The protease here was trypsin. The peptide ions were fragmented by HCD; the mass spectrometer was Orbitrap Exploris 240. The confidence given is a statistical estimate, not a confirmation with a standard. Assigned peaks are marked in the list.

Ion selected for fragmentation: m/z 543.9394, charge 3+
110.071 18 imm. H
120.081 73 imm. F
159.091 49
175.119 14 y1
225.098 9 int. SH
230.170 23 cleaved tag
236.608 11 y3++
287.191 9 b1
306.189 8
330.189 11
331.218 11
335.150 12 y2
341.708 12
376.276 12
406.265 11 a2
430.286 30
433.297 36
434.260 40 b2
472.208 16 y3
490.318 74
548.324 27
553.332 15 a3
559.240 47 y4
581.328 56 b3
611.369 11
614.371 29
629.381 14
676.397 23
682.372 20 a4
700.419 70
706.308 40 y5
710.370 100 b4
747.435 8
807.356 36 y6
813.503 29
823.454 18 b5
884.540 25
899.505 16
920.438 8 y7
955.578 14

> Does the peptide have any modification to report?
Yes, the peptide carries a TMT 6/10/11-plex tag on the N-terminus and carbamidomethylation on C10.

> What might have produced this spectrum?
[+229.1629]-GFFELTFSHC[+57.0215]R (confident)